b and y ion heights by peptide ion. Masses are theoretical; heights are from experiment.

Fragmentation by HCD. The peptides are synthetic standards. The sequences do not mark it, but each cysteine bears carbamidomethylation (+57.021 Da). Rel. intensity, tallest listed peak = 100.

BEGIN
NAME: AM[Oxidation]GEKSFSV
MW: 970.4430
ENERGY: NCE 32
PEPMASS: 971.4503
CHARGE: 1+
m/e & Int. & ion \\
205.118 & 6 & y(2) \\
219.080 & 49 & b(2) \\
276.101 & 41 & b(3) \\
352.187 & 3 & y(3) \\
405.144 & 81 & b(4) \\
533.239 & 29 & b(5) \\
567.314 & 100 & y(5) \\
620.271 & 60 & b(6) \\
753.378 & 50 & y(7) \\
767.339 & 53 & b(7) \\
854.371 & 23 & b(8) \\
900.413 & 7 & y(8) \\
END

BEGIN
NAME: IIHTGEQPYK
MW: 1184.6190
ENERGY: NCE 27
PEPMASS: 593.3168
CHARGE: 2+
m/e & Int. & ion \\
147.113 & 4 & y(1) \\
227.175 & 5 & b(2) \\
310.176 & 1 & y(2) \\
364.234 & 15 & b(3) \\
407.229 & 8 & y(3) \\
438.732 & 1 & b(8)++ \\
465.282 & 4 & b(4) \\
480.233 & 100 & y(8)++ \\
535.287 & 2 & y(4) \\
536.775 & 13 & y(9)++ \\
651.346 & 2 & b(6) \\
664.330 & 2 & y(5) \\
721.352 & 12 & y(6) \\
779.405 & 7 & b(7) \\
822.399 & 27 & y(7) \\
959.458 & 22 & y(8) \\
1039.521 & 2 & b(9) \\
END

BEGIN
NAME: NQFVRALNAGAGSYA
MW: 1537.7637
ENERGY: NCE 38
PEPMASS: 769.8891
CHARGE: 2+
m/e & Int. & ion \\
243.109 & 87 & b(2) \\
253.118 & 100 & y(2) \\
390.177 & 44 & b(3) \\
472.259 & 12 & b(8)++ \\
489.246 & 10 & b(4) \\
507.778 & 10 & b(9)++ \\
645.347 & 26 & b(5) \\
716.384 & 22 & b(6) \\
829.468 & 56 & b(7) \\
943.511 & 45 & b(8) \\
1014.548 & 26 & b(9) \\
1050.533 & 18 & y(11) \\
1071.569 & 42 & b(10) \\
1142.607 & 30 & b(11) \\
1149.601 & 17 & y(12) \\
1199.628 & 27 & b(12) \\
1286.660 & 16 & b(13) \\
1296.670 & 23 & y(13) \\
END

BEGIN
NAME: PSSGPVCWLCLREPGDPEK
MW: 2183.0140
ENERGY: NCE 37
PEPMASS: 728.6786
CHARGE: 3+
m/e & Int. & ion \\
147.113 & 42 & y(1) \\
185.092 & 25 & b(2) \\
272.124 & 4 & b(3) \\
276.155 & 15 & y(2) \\
329.146 & 8 & b(4) \\
373.208 & 100 & y(3) \\
426.198 & 4 & b(5) \\
525.267 & 4 & b(6) \\
642.309 & 20 & y(6) \\
657.330 & 5 & y(11)++ \\
750.369 & 3 & y(12)++ \\
830.385 & 11 & y(13)++ \\
879.919 & 5 & y(14)++ \\
906.414 & 5 & b(16)++ \\
927.453 & 3 & y(8) \\
928.445 & 6 & y(15)++ \\
1000.472 & 4 & y(17)++ \\
1040.537 & 6 & y(9) \\
1200.568 & 11 & y(10) \\
1313.652 & 12 & y(11) \\
1499.731 & 9 & y(12) \\
1659.762 & 8 & y(13) \\
END

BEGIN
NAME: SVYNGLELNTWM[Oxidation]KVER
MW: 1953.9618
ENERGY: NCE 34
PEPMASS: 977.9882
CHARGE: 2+
m/e & Int. & ion \\
175.119 & 83 & y(1) \\
187.108 & 89 & b(2) \\
304.162 & 62 & y(2) \\
350.171 & 24 & b(3) \\
403.230 & 33 & y(3) \\
521.235 & 25 & b(5) \\
531.325 & 53 & y(4) \\
540.269 & 8 & y(8)++ \\
596.811 & 21 & y(9)++ \\
661.332 & 14 & y(10)++ \\
678.360 & 29 & y(5) \\
717.874 & 10 & y(11)++ \\
746.385 & 45 & y(12)++ \\
763.362 & 16 & b(7) \\
803.406 & 27 & y(13)++ \\
864.440 & 36 & y(6) \\
876.446 & 22 & b(8) \\
884.938 & 24 & y(14)++ \\
934.472 & 8 & y(15)++ \\
965.487 & 51 & y(7) \\
1079.530 & 100 & y(8) \\
1192.614 & 90 & y(9) \\
1321.657 & 86 & y(10) \\
1434.741 & 16 & y(11) \\
1491.762 & 34 & y(12) \\
1605.805 & 13 & y(13) \\
END

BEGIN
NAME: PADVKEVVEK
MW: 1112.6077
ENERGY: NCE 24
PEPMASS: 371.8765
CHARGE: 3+
m/e & Int. & ion \\
147.113 & 34 & y(1) \\
169.097 & 16 & b(2) \\
237.650 & 3 & y(4)++ \\
256.147 & 7 & b(5)++ \\
276.155 & 22 & y(2) \\
284.124 & 100 & b(3) \\
320.669 & 16 & b(6)++ \\
366.219 & 22 & y(6)++ \\
370.203 & 10 & b(7)++ \\
375.224 & 26 & y(3) \\
383.193 & 23 & b(4) \\
415.753 & 85 & y(7)++ \\
419.737 & 5 & b(8)++ \\
473.266 & 17 & y(8)++ \\
474.292 & 27 & y(4) \\
484.258 & 6 & b(9)++ \\
508.785 & 53 & y(9)++ \\
511.287 & 7 & b(5) \\
603.335 & 46 & y(5) \\
640.330 & 5 & b(6) \\
731.430 & 16 & y(6) \\
739.398 & 3 & b(7) \\
END

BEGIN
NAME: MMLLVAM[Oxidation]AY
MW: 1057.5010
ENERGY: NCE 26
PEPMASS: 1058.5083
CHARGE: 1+
m/e & Int. & ion \\
182.081 & 1 & y(1) \\
253.118 & 3 & y(2) \\
263.088 & 18 & b(2) \\
376.172 & 84 & b(3) \\
400.154 & 37 & y(3) \\
471.191 & 48 & y(4) \\
489.256 & 100 & b(4) \\
570.259 & 38 & y(5) \\
588.325 & 72 & b(5) \\
659.362 & 75 & b(6) \\
683.343 & 25 & y(6) \\
796.427 & 14 & y(7) \\
806.397 & 62 & b(7) \\
877.434 & 61 & b(8) \\
END

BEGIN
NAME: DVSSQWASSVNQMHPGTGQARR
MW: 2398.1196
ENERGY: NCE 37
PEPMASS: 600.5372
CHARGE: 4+
m/e & Int. & ion \\
175.119 & 69 & y(1) \\
215.103 & 38 & b(2) \\
302.135 & 15 & b(3) \\
421.733 & 41 & y(8)++ \\
490.263 & 25 & y(9)++ \\
555.783 & 35 & y(10)++ \\
676.834 & 78 & y(12)++ \\
726.368 & 35 & y(13)++ \\
769.884 & 39 & y(14)++ \\
813.400 & 100 & y(15)++ \\
842.459 & 26 & y(8) \\
848.918 & 67 & y(16)++ \\
941.958 & 32 & y(17)++ \\
END

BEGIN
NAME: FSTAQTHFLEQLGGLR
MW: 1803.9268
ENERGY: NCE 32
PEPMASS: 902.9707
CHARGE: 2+
m/e & Int. & ion \\
175.119 & 20 & y(1) \\
336.155 & 6 & b(3) \\
345.224 & 8 & y(3) \\
402.246 & 13 & y(4) \\
407.193 & 8 & b(4) \\
515.330 & 14 & y(5) \\
535.251 & 9 & b(5) \\
585.325 & 17 & y(10)++ \\
635.849 & 7 & y(11)++ \\
643.389 & 25 & y(6) \\
735.397 & 12 & y(13)++ \\
772.431 & 34 & y(7) \\
785.920 & 23 & y(14)++ \\
829.436 & 25 & y(15)++ \\
885.515 & 60 & y(8) \\
920.426 & 16 & b(8) \\
1032.584 & 90 & y(9) \\
1162.553 & 8 & b(10) \\
1169.643 & 100 & y(10) \\
1270.690 & 66 & y(11) \\
1398.749 & 25 & y(12) \\
1469.786 & 13 & y(13) \\
END

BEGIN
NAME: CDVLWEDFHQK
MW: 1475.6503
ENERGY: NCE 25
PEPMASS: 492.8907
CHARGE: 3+
m/e & Int. & ion \\
147.113 & 15 & y(1) \\
275.171 & 19 & y(2) \\
276.065 & 62 & b(2) \\
280.153 & 28 & y(4)++ \\
337.666 & 21 & y(5)++ \\
375.133 & 86 & b(3) \\
402.188 & 18 & y(6)++ \\
412.230 & 22 & y(3) \\
488.217 & 46 & b(4) \\
495.227 & 100 & y(7)++ \\
551.769 & 87 & y(8)++ \\
559.299 & 25 & y(4) \\
601.304 & 58 & y(9)++ \\
601.750 & 4 & b(9)++ \\
658.817 & 33 & y(10)++ \\
665.780 & 4 & b(10)++ \\
674.326 & 60 & y(5) \\
803.368 & 61 & y(6) \\
918.366 & 3 & b(7) \\
989.448 & 29 & y(7) \\
1102.532 & 5 & y(8) \\
END